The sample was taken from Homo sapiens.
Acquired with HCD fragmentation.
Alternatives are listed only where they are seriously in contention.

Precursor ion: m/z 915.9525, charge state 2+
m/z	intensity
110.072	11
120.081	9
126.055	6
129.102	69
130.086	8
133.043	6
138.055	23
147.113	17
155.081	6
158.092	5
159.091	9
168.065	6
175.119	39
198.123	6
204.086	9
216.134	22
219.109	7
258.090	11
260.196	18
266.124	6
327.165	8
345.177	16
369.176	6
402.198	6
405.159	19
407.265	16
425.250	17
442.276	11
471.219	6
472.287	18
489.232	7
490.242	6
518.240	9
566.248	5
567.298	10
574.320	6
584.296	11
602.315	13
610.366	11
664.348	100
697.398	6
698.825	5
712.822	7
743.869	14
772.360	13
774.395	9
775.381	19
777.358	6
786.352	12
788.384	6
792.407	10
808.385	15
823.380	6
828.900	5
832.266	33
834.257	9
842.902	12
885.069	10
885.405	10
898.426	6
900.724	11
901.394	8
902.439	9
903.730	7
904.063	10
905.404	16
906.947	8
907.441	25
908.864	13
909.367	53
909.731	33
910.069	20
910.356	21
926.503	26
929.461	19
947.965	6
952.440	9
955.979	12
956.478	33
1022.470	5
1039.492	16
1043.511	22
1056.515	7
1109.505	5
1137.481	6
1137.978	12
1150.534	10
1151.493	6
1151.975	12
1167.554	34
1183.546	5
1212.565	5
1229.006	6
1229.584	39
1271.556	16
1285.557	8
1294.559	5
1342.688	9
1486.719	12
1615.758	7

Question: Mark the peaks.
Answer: 110.072 is imm H, 120.081 is imm F, 129.102 is y1-H2O, 130.086 is y1-NH3, 133.043 is imm C(cam), 147.113 is y1, 159.091 is imm W, 198.123 is b2-H2O, 216.134 is b2, 258.090 is internal PC(cam), 260.196 is y2, 266.124 is internal HQ, 327.165 is b3-H2O, 345.177 is b3, 402.198 is b4, 405.159 is internal PC(cam)F, 407.265 is y3, 471.219 is b5-H2O, 489.232 is b5, 518.240 is internal PC(cam)FL, 566.248 is internal WNHQ, 567.298 is y4, 574.320 is a6, 584.296 is b6-H2O, 602.315 is b6, 664.348 is y5, 712.822 is b12++, 743.869 is y12++, 775.381 is y6-NH3, 777.358 is b13-H2O++, 786.352 is b13++, 788.384 is b7, 792.407 is y6, 808.385 is y13++, 842.902 is b14++, 885.405 is b8-NH3, 902.439 is b8, 906.947 is p-H2O++, 907.441 is p-NH3++, 929.461 is y7, 1022.470 is b9-NH3, 1039.492 is b9, 1043.511 is y8, 1150.534 is b10-NH3, 1167.554 is b10, 1212.565 is y9-NH3, 1229.584 is y9, 1342.688 is y10, 1486.719 is y12, 1615.758 is y13

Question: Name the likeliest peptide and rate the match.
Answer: SKEGSIWNHQPC(cam)FLK
P(correct): 99%

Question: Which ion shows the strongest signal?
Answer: Ion y5 is the peak at m/z 664.348: the last 5 residues (PCFLK), charge 1+.

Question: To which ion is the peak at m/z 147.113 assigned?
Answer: The peak at m/z 147.113 is assigned to y1, which represents the last residue (K), charge 1+.

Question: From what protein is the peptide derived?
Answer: Vesicular integral-membrane protein VIP36 (LMAN2, Q12907), residues 96 to 110.